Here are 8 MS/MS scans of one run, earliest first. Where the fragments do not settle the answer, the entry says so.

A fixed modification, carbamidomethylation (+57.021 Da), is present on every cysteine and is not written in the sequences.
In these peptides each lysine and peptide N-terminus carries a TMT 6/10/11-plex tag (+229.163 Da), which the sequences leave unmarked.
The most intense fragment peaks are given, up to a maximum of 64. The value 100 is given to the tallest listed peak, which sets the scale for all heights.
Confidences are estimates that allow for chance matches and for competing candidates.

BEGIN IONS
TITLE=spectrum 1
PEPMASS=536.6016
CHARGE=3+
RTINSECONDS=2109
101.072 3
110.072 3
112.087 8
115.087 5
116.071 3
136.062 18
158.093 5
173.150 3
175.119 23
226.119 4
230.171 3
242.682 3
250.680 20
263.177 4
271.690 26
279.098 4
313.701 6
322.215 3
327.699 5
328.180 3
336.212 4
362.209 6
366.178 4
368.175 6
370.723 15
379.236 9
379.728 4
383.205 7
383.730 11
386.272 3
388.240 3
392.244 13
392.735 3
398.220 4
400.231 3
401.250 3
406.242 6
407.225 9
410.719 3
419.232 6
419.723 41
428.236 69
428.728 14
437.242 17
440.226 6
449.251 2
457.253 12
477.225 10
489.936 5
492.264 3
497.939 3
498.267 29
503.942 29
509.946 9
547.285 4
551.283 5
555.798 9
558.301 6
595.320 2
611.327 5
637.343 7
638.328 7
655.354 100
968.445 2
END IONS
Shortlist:
1. RRES[+79.9663]DPTGPQR (prob. 99%)
Modifications: phosphorylation on S4
Molecular formula: C59[13C]4H108N22[15N]O24P
Calculated mass: 1606.7780 Da
Measured neutral mass: 1606.783 Da
Peak assignments: {"175.119": "y1", "400.231": "y3", "457.253": "y4", "558.301": "y5", "655.354": "y6", "328.180": "y6²⁺", "386.272": "b1", "271.690": "b2²⁺", "336.212": "b3²⁺", "477.225": "b5²⁺", "158.093": "y1-NH3", "383.205": "y3-NH3", "440.226": "y4-NH3", "637.343": "y6-H2O", "638.328": "y6-NH3", "968.445": "y9-H3PO4", "263.177": "b2-NH3²⁺", "327.699": "b3-NH3²⁺", "370.723": "b4-H3PO4²⁺", "428.236": "b5-H3PO4²⁺", "555.798": "b8-H3PO4²⁺", "503.942": "precursor-H3PO4³⁺", "226.119": "internal-PQ", "101.072": "Imm-Q", "112.087": "Imm-R-NH3", "230.171": "tag ion"}

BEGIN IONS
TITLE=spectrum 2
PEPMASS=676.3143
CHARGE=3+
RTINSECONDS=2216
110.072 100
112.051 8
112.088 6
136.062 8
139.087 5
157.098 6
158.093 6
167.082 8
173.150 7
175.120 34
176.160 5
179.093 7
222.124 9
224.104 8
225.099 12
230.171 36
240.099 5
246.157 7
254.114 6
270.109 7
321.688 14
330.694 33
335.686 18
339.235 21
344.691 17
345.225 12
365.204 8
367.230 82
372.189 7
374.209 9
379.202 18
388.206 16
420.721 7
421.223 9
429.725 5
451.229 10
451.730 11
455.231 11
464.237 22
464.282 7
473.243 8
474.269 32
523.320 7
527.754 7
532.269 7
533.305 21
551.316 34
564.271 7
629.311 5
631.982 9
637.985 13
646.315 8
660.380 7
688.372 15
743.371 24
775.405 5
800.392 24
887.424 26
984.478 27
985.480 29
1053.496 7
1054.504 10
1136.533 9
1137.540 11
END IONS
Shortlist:
1. HPSHSTS[+79.9663]PSGPGDEVAR (prob. 65%)
2. HPSHST[+79.9663]SPSGPGDEVAR (prob. 30%)
Measured neutral mass: 2025.921 Da
Peak assignments for the leading candidate: {"175.120": "y1", "246.157": "y2", "345.225": "y3", "474.269": "y4", "646.315": "y6", "743.371": "y7", "372.189": "y7²⁺", "800.392": "y8", "887.424": "y9", "984.478": "y10", "367.230": "b1", "464.282": "b2", "551.316": "b3", "688.372": "b4", "344.691": "b4²⁺", "775.405": "b5", "388.206": "b5²⁺", "158.093": "y1-NH3", "1053.496": "y11-H3PO4", "533.305": "b3-H2O", "335.686": "b4-H2O²⁺", "379.202": "b5-H2O²⁺", "429.725": "b6-H2O²⁺", "473.243": "b7-H3PO4²⁺", "339.235": "a1", "523.320": "a3", "660.380": "a4", "225.099": "internal-SH", "270.109": "internal-PGD", "110.072": "Imm-H", "112.088": "Imm-R-NH3", "230.171": "tag ion", "985.480": "y10 iso1"}

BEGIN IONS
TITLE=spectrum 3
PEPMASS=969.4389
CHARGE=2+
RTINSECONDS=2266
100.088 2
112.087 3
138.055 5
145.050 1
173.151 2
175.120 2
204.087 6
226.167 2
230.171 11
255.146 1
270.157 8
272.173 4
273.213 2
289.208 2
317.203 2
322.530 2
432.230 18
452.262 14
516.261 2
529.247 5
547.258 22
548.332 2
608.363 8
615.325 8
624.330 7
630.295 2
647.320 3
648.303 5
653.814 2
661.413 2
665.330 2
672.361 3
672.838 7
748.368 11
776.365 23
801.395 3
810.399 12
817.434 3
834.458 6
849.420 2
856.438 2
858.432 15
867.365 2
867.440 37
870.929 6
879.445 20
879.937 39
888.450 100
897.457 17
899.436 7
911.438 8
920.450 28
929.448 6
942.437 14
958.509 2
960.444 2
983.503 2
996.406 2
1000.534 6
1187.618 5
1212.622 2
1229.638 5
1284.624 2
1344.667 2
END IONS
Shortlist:
1. SDDTQPS[+79.9663]PERPM[+15.9949]PR (prob. 99%)
Modifications: phosphorylation on S7 and oxidation on M12
Molecular formula: C73[13C]4H126N22[15N]O31PS
Calculated mass: 1936.8553 Da
Measured neutral mass: 1936.863 Da
Peak assignments: {"175.120": "y1", "272.173": "y2", "516.261": "y4", "672.361": "y5", "317.203": "b1", "432.230": "b2", "547.258": "b3", "648.303": "b4", "776.365": "b5", "255.146": "y2-NH3", "452.262": "y4-CH4SO", "608.363": "y5-CH4SO", "834.458": "y7-CH4SO", "647.320": "y11-H3PO4²⁺", "529.247": "b3-H2O", "630.295": "b4-H2O", "942.437": "b7-H3PO4", "289.208": "a1", "748.368": "a5", "920.450": "precursor-H3PO4²⁺", "112.087": "Imm-R-NH3", "230.171": "tag ion"}

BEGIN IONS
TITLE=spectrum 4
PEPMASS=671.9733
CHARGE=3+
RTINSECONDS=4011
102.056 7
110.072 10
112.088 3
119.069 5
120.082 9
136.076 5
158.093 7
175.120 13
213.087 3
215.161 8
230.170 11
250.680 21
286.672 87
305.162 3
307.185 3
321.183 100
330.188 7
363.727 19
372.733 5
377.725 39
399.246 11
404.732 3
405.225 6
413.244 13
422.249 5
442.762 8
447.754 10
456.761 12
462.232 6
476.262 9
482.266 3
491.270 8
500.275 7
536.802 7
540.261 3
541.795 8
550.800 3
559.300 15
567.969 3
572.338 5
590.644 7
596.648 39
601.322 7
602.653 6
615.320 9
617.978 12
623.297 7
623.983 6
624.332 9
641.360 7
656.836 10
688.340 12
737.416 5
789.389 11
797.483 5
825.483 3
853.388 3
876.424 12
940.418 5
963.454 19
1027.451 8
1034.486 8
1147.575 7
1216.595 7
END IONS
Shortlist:
1. RADS[+79.9663]LASSTEM[+15.9949]AM[+15.9949]FR (prob. 99%)
Modifications: phosphorylation on S4, oxidation on M11 and oxidation on M13
Molecular formula: C76[13C]4H134N22[15N]O31PS2
Calculated mass: 2012.8900 Da
Measured neutral mass: 2012.898 Da
Peak assignments: {"175.120": "y1", "540.261": "y4", "572.338": "b3", "286.672": "b3²⁺", "462.232": "b6²⁺", "158.093": "y1-NH3", "305.162": "y2-NH3", "405.225": "y3-CH4SO", "476.262": "y4-CH4SO", "623.297": "y5-CH4SO", "853.388": "y7-CH4SO", "940.418": "y8-CH4SO", "1027.451": "y9-CH4SO", "641.360": "b4-H3PO4", "321.183": "b4-H3PO4²⁺", "377.725": "b5-H3PO4²⁺", "825.483": "b6-H3PO4", "413.244": "b6-H3PO4²⁺", "456.761": "b7-H3PO4²⁺", "500.275": "b8-H3PO4²⁺", "550.800": "b9-H3PO4²⁺", "615.320": "b10-H3PO4²⁺", "102.056": "Imm-E", "112.088": "Imm-R-NH3", "120.082": "Imm-F", "230.170": "tag ion"}

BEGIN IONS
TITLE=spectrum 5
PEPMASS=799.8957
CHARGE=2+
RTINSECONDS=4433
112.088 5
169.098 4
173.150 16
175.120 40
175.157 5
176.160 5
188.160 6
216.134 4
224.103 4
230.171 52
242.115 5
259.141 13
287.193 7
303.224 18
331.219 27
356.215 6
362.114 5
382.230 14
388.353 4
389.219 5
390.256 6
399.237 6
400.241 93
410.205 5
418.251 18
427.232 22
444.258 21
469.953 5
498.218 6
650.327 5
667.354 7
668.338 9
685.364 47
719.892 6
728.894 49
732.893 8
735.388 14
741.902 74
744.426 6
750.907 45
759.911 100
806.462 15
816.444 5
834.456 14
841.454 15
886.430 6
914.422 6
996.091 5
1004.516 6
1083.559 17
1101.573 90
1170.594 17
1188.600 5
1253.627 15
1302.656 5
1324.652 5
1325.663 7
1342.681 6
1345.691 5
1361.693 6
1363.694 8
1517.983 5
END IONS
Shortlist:
1. TS[+79.9663]PYGVPGSPATR (prob. 99%)
Modifications: phosphorylation on S2
Molecular formula: C64[13C]4H109N17[15N]O24P
Calculated mass: 1597.7704 Da
Measured neutral mass: 1597.777 Da
Peak assignments: {"175.120": "y1", "444.258": "y4", "685.364": "y7", "841.454": "y9", "1004.516": "y10", "1101.573": "y11", "331.219": "b1", "498.218": "b2", "914.422": "b6", "259.141": "y2-NH3", "427.232": "y4-NH3", "667.354": "y7-H2O", "668.338": "y7-NH3", "1083.559": "y11-H2O", "1170.594": "y12-H3PO4", "400.241": "b2-H3PO4", "816.444": "b6-H3PO4", "303.224": "a1", "886.430": "a6", "750.907": "precursor-H3PO4²⁺", "169.098": "internal-PA", "224.103": "internal-PGS-H2O", "242.115": "internal-PGS", "410.205": "internal-PGSPA", "112.088": "Imm-R-NH3", "230.171": "tag ion"}

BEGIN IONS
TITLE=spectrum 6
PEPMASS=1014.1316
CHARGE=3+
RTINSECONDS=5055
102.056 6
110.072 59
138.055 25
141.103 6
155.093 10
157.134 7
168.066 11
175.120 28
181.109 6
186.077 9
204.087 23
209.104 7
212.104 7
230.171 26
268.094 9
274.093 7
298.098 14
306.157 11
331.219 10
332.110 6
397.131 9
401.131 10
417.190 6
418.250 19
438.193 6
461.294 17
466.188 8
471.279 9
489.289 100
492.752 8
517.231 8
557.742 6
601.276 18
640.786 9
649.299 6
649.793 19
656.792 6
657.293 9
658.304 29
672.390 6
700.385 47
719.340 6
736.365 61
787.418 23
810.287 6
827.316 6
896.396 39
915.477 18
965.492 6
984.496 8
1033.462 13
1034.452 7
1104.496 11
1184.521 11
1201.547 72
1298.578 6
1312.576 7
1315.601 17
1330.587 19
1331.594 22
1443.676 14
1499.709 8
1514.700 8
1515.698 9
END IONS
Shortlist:
1. TSAPNSQS[+79.9663]SEDLAIEPAHCPSTFER (prob. 85%)
2. TSAPNSQSS[+79.9663]EDLAIEPAHCPSTFER (prob. 10%)
Modifications: phosphorylation on S8
Molecular formula: C121[13C]4H196N34[15N]O49PS
Calculated mass: 3039.3484 Da
Measured neutral mass: 3039.373 Da
Peak assignments for the leading candidate: {"175.120": "y1", "736.365": "y6", "896.396": "y7", "1033.462": "y8", "517.231": "y8²⁺", "1104.496": "y9", "1201.547": "y10", "601.276": "y10²⁺", "1330.587": "y11", "1443.676": "y12", "1514.700": "y13", "331.219": "b1", "418.250": "b2", "489.289": "b3", "700.385": "b5", "787.418": "b6", "915.477": "b7", "719.340": "y6-NH3", "1184.521": "y10-NH3", "1312.576": "y11-H2O", "656.792": "y11-H2O²⁺", "471.279": "b3-H2O", "984.496": "b8-H3PO4", "1315.601": "b11-H3PO4", "1499.709": "b13-H3PO4", "461.294": "a3", "672.390": "a5", "181.109": "internal-AH-CO", "209.104": "internal-AH", "212.104": "internal-PN", "298.098": "internal-HC", "306.157": "internal-PAH", "332.110": "internal-SED", "466.188": "internal-PAHC", "102.056": "Imm-E", "110.072": "Imm-H", "230.171": "tag ion", "657.293": "y11-H2O²⁺ iso1", "1331.594": "y11 iso1", "1515.698": "y13 iso1"}

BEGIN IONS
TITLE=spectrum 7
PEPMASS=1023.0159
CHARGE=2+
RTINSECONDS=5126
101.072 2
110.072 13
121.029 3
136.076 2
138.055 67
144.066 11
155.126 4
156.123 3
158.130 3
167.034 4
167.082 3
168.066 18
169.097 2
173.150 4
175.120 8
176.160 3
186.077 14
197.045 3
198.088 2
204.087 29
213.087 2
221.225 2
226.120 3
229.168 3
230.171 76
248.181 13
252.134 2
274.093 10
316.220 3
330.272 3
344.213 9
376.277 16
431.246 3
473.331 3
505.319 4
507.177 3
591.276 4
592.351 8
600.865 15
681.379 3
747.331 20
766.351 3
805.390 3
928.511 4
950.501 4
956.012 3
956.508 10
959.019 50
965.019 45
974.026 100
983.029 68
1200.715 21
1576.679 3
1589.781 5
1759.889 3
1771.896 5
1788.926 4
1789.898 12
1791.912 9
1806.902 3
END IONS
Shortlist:
1. NSCSS[+79.9663]PLRELSEK (prob. 75%)
2. NSCS[+79.9663]SPLRELSEK (prob. 20%)
Measured neutral mass: 2044.017 Da
Peak assignments for the leading candidate: {"376.277": "y1", "505.319": "y2", "592.351": "y3", "1200.715": "y8", "600.865": "y8²⁺", "344.213": "b1", "431.246": "b2", "591.276": "b3", "747.331": "b5-H3PO4", "316.220": "a1", "974.026": "precursor-H3PO4²⁺", "230.171": "tag ion"}

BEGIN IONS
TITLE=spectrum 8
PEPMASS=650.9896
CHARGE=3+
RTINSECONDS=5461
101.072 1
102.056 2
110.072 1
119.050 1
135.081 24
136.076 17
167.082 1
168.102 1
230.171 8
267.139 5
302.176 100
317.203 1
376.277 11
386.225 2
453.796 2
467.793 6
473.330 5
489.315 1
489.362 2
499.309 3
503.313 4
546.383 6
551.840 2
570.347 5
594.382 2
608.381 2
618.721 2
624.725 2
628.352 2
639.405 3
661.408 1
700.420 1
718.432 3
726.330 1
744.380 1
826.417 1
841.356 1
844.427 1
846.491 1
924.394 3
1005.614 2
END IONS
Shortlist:
1. SS[+79.9663]LEDTYGAGDGLK (prob. 98%)
Modifications: phosphorylation on S2
Molecular formula: C75[13C]8H134N17[15N]2O32P
Calculated mass: 1949.9389 Da
Measured neutral mass: 1949.947 Da
Peak assignments: {"376.277": "y1", "489.362": "y2", "546.383": "y3", "661.408": "y4", "718.432": "y5", "846.491": "y7", "317.203": "b1", "726.330": "b4", "841.356": "b5", "700.420": "y5-H2O", "386.225": "b2-H3PO4", "499.309": "b3-H3PO4", "628.352": "b4-H3PO4", "844.427": "b6-H3PO4", "924.394": "b6-H2O", "102.056": "Imm-E", "136.076": "Imm-Y", "230.171": "tag ion"}

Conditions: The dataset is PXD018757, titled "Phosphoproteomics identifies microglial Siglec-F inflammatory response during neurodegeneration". Origin (species): Mus musculus. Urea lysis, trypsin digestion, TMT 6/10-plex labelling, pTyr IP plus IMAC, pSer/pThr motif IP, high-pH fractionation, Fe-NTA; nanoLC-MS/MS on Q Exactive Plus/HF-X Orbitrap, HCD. Experimental condition: method: TMT labelled, phosphopeptide enrichment, LC-MS/MS. Cleavage enzyme: trypsin. Peptide fragmentation: HCD.